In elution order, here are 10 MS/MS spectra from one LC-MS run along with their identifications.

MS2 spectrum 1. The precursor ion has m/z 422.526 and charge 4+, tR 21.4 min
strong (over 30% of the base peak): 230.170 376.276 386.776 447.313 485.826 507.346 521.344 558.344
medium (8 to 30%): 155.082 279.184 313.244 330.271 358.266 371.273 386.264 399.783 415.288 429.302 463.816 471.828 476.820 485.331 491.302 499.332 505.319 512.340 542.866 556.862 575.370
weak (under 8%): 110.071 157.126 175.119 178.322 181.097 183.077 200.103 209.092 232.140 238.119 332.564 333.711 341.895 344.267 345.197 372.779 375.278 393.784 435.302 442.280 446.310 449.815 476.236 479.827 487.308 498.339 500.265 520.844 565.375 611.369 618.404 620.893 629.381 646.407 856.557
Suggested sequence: (+229.16)-KK(+229.16)GPTAAQAK(+229.16) (0.95)
Protein: Endothelial differentiation-related factor 1 (EDF1, O60869)
Measured neutral mass: 1686.075 Da
Assigned peaks: 155.082 = int(GP); 200.103 = int(AQ); 230.170 = whole tag; 330.271 = a1; 358.266 = b1; 376.276 = y1; 386.776 = b3++; 415.288 = int(K(+229.16)G); 429.302 = y2-H2O; 435.302 = b4++; 447.313 = y2; 476.820 = b5-H2O++; 485.826 = b5++; 512.340 = b6-H2O++; 521.344 = b6++; 556.862 = b7++; 558.344 = y3-NH3; 575.370 = y3; 620.893 = b8++; 629.381 = y4-NH3; 646.407 = y4

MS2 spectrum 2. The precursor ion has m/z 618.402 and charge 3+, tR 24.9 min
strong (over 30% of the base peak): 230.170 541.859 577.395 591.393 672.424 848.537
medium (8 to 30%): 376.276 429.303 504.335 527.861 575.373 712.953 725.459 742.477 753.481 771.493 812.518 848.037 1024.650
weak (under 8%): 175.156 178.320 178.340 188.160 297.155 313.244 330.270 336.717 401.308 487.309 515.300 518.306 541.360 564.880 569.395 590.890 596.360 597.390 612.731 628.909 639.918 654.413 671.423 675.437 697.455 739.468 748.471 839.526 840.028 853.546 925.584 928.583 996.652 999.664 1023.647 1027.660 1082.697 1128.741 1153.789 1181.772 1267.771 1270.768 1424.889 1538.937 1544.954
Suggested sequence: K(+229.16)APAQK(+229.16)VPAQK(+229.16) (0.95)
Protein: Large ribosomal subunit protein eL14 (RPL14, P50914)
Measured neutral mass: 1852.184 Da
Assigned peaks: 230.170 = whole tag; 297.155 = int(PAQ); 330.270 = a1; 336.717 = y4++; 376.276 = y1; 401.308 = a2; 429.303 = b2; 487.309 = y2-NH3; 504.335 = y2; 541.859 = b6++; 564.880 = y6++; 569.395 = a4; 575.373 = y3; 591.393 = b7++; 597.390 = b4; 612.731 = prec-NH3+++; 628.909 = y7++; 639.918 = b8++; 654.413 = y4-H2O; 672.424 = y4; 675.437 = b9++; 712.953 = y9++; 739.468 = b10++; 748.471 = y10++; 753.481 = int(PAQK(+229.16)V); 771.493 = y5; 1128.741 = y6; 1153.789 = a7; 1181.772 = b7; 1424.889 = y9

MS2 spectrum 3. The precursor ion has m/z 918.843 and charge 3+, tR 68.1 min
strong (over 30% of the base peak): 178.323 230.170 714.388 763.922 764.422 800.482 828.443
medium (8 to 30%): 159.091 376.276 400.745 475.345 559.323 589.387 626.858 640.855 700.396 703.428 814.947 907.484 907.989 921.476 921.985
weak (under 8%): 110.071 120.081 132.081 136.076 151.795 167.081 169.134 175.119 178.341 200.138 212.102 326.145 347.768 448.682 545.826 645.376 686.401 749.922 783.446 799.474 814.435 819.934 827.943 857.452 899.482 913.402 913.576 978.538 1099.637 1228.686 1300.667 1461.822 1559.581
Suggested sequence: (+229.16)-QNK(+229.16)NSSYFVEWIPNNVK(+229.16) (0.99)
Measured neutral mass: 2753.507 Da
Peptide ends: one end was not made by the enzyme
Assigned peaks: 120.081 = imm F; 136.076 = imm Y; 159.091 = imm W; 212.102 = int(PN); 230.170 = whole tag; 326.145 = int(PNN); 376.276 = y1; 400.745 = y5++; 475.345 = y2; 559.323 = b6++; 589.387 = y3; 640.855 = b7++; 686.401 = y4-NH3; 703.428 = y4; 714.388 = b8++; 763.922 = b9++; 764.422 = b9++ iso1; 800.482 = y5; 819.934 = b10-NH3++; 828.443 = b10++; 913.576 = y6; 921.476 = b11++; 921.985 = b11++ iso1; 1099.637 = y7; 1228.686 = y8

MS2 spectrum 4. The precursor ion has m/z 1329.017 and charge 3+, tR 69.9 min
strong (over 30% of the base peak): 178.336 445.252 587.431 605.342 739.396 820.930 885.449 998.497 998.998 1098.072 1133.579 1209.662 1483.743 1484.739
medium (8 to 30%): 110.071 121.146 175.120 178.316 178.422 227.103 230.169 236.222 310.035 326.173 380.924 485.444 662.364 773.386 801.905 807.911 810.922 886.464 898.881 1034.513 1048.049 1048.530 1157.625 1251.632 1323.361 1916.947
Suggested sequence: (+229.16)-K(+229.16)C(+57.02)FSIDNPGYEPEVVAVHPGGDTVAIGGVDGNVR picked at isotope +1 (0.90)
Protein: WD repeat-containing protein 1 (WDR1, O75083)
Measured neutral mass: 3984.029 Da (M+1 peak)
Assigned peaks: 110.071 = imm H; 175.120 = y1; 227.103 = int(EP); 230.169 = whole tag; 326.173 = int(PEV); 445.252 = y4; 587.431 = b1; 605.342 = b6++; 662.364 = b7++; 739.396 = b9++; 773.386 = y8; 801.905 = y17-H2O++; 810.922 = y17++; 820.930 = b10++; 885.449 = b11++; 886.464 = y9; 998.497 = b13++; 998.998 = b13++ iso1; 1048.049 = b14++; 1157.625 = y12; 1209.662 = b6; 1483.743 = y16; 1484.739 = y16 iso1

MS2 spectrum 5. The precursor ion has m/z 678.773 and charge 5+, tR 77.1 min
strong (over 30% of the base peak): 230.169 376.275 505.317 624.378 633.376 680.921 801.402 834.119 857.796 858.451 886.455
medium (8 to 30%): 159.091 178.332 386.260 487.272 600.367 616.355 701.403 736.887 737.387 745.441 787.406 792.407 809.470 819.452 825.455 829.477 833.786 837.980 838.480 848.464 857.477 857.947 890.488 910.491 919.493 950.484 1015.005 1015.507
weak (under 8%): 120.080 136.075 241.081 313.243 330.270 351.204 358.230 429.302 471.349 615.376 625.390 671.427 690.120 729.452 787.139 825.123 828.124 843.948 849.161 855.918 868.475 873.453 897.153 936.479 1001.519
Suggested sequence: (+229.16)-QELTSQAERAEELGQELK(+229.16)AWQEK(+229.16) picked at isotope +1 (0.99)
Protein: Nuclear mitotic apparatus protein 1 (NUMA1, Q14980)
Measured neutral mass: 3388.829 Da (M+1 peak)
Assigned peaks: 159.091 = imm W; 230.169 = whole tag; 358.230 = b1; 376.275 = y1; 429.302 = int(K(+229.16)A); 471.349 = int(LK(+229.16)); 487.272 = b2; 505.317 = y2; 616.355 = y3-NH3; 624.378 = y6++; 633.376 = y3; 671.427 = int(ELK(+229.16)A); 680.921 = y7++; 701.403 = b4; 736.887 = b11++; 737.387 = b11++ iso1; 745.441 = y8++; 801.402 = b12++; 809.470 = y9++; 819.452 = y4; 825.123 = y17+++; 825.455 = y17+++ iso1; 833.786 = b18+++; 834.119 = b18+++ iso1; 837.980 = y10++; 838.480 = y10++ iso1; 857.947 = b13++; 858.451 = b13++ iso1; 886.455 = b14++; 890.488 = y5; 919.493 = b20+++; 950.484 = b15++; 1015.005 = b16++; 1015.507 = b16++ iso1

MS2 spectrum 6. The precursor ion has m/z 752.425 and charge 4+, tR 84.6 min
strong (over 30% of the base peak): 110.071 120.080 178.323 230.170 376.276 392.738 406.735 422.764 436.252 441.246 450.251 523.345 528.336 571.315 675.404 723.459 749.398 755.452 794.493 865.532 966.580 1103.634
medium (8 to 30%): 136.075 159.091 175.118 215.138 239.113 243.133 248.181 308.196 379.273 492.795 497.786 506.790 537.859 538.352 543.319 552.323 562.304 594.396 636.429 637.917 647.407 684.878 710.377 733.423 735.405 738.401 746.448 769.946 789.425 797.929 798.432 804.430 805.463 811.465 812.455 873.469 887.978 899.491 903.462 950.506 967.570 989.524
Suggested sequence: (+229.16)-QLGFHSIELNEPPLVHTAASLFK(+229.16) (0.99)
Protein: Proteasome subunit beta type-6 (PSMB6, P28072)
Measured neutral mass: 3005.671 Da
Peptide ends: one end was not made by the enzyme
Assigned peaks: 110.071 = imm H; 120.080 = imm F; 215.138 = int(IE-CO); 230.170 = whole tag; 239.113 = int(HT); 243.133 = int(IE); 308.196 = int(PPL); 376.276 = y1; 406.735 = b5++; 441.246 = b6-H2O++; 450.251 = b6++; 497.786 = b7-H2O++; 506.790 = b7++; 523.345 = y2; 528.336 = b3; 543.319 = y8-H2O++; 552.323 = y8++; 562.304 = b8-H2O++; 571.315 = b8++; 636.429 = y3; 647.407 = a4; 675.404 = b4; 684.878 = b10++; 723.459 = y4; 738.401 = b18+++; 746.448 = y12-H2O++; 749.398 = b11++; 755.452 = y12++; 794.493 = y5; 797.929 = b12++; 798.432 = b12++ iso1; 811.465 = y13-NH3++; 812.455 = b5; 865.532 = y6; 899.491 = b6; 966.580 = y7; 1103.634 = y8

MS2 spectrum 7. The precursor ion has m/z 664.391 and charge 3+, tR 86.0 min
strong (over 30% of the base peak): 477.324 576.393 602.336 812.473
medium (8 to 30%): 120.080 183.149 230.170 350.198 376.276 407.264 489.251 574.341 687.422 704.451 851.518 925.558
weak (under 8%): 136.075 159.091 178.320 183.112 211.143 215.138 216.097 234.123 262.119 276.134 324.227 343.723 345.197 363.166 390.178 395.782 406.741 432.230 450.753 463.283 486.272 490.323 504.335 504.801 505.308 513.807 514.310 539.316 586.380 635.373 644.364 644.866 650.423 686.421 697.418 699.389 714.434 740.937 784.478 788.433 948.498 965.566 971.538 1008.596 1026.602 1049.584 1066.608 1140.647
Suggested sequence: (+229.16)-DSGIPLLTNFQVTK(+229.16) (0.99)
Protein: Carbamoyl-phosphate synthase [ammonia], mitochondrial (CPS1, P31327)
Measured neutral mass: 1990.151 Da
Peptide ends: one end was not made by the enzyme
Assigned peaks: 120.080 = imm F; 183.149 = int(IP-CO); 211.143 = int(IP); 215.138 = int(LT); 216.097 = int(TN); 230.170 = whole tag; 234.123 = int(NF-CO); 262.119 = int(NF); 276.134 = int(FQ); 324.227 = int(IPL); 343.723 = y4-H2O++; 345.197 = b1; 363.166 = int(TNF); 376.276 = y1; 390.178 = int(NFQ); 432.230 = b2; 477.324 = y2; 489.251 = b3; 539.316 = int(PLLTN); 574.341 = a4; 576.393 = y3; 602.336 = b4; 686.421 = y10-H2O++; 687.422 = y4-NH3; 699.389 = b5; 704.451 = y4; 784.478 = a6; 812.473 = b6; 851.518 = y5; 925.558 = b7; 965.566 = y6; 1008.596 = b8-H2O; 1026.602 = b8; 1049.584 = y7-NH3; 1066.608 = y7; 1140.647 = b9

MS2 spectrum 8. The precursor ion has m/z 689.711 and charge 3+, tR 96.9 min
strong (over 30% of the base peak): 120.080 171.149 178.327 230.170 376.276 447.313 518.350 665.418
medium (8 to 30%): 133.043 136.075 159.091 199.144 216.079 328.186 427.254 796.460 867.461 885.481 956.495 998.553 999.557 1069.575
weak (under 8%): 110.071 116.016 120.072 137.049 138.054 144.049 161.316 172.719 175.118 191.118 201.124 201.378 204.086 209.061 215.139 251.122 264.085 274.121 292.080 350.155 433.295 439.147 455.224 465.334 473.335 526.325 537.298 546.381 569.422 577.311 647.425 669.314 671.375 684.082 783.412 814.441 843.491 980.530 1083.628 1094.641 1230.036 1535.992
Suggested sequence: VVLDVGC(+57.02)GTGILSMFAAK(+229.16) (0.90)
Protein: Protein arginine N-methyltransferase 3 (PRMT3, O60678)
Measured neutral mass: 2066.111 Da
Assigned peaks: 120.080 = imm F; 133.043 = imm C(cam); 171.149 = a2; 199.144 = b2; 201.124 = int(LS); 230.170 = whole tag; 328.186 = int(VLD); 350.155 = int(MFA); 376.276 = y1; 427.254 = b4; 447.313 = y2; 518.350 = y3; 526.325 = b5; 665.418 = y4; 796.460 = y5

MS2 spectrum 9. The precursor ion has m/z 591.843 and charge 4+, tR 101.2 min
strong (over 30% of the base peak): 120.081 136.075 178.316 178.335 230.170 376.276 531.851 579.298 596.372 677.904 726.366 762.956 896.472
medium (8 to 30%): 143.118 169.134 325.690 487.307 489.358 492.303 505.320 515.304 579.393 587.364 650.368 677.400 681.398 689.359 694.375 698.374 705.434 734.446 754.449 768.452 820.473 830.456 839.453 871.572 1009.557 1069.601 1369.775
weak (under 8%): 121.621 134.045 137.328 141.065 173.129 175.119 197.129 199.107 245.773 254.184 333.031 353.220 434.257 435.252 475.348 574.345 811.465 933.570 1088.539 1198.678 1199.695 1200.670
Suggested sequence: (+229.16)-FSDFLGLYEK(+229.16)LSEK(+229.16) picked at isotope +1 (0.99)
Protein: Sorting nexin-1 (SNX1, Q13596)
Measured neutral mass: 2363.343 Da (M+1 peak)
Assigned peaks: 120.081 = imm F; 136.075 = imm Y; 230.170 = whole tag; 353.220 = y4++; 376.276 = y1; 487.307 = y2-H2O; 505.320 = y2; 531.851 = y5++; 574.345 = y3-H2O; 579.298 = b3; 587.364 = y6-H2O++; 596.372 = y6++; 650.368 = int(YEK(+229.16)); 677.904 = y7++; 698.374 = a4; 705.434 = y4; 726.366 = b4; 734.446 = y8++; 754.449 = y9-NH3++; 762.956 = y9++; 839.453 = b5; 896.472 = b6; 1009.557 = b7

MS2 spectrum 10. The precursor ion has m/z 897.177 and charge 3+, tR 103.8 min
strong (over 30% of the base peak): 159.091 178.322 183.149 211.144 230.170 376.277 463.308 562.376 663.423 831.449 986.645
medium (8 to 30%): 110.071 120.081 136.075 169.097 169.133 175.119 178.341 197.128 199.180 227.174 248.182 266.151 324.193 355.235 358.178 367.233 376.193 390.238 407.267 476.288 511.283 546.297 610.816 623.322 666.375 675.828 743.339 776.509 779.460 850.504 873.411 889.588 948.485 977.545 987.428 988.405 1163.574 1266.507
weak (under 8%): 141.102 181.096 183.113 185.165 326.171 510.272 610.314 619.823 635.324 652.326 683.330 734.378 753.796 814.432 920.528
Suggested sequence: LLQPPAPIM(+15.99)PLDTNWPLLTVSK(+229.16) (0.85); or none of these (0.15)
Protein: Coatomer subunit alpha (COPA, P53621)
Measured neutral mass: 2688.509 Da
Assigned peaks: 141.102 = int(PA-CO); 159.091 = imm W; 169.097 = int(PA); 183.149 = int(PI-CO); 199.180 = a2; 211.144 = int(PI); 227.174 = b2; 230.170 = whole tag; 266.151 = int(PPA); 326.171 = int(PLD); 355.235 = b3; 358.178 = int(PIM(+15.99)); 376.277 = y1; 463.308 = y2; 476.288 = int(PPAPI); 562.376 = y3; 623.322 = int(PPAPIM(+15.99)); 663.423 = y4; 776.509 = y5; 889.588 = y6; 977.545 = b9; 986.645 = y7

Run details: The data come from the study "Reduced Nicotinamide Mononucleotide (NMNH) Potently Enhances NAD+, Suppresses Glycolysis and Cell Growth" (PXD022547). Sample origin: Homo sapiens. Experimental condition: material: cultured cells. Digestion protease: trypsin. Fragmentation: HCD; instrument: Orbitrap Fusion Lumos.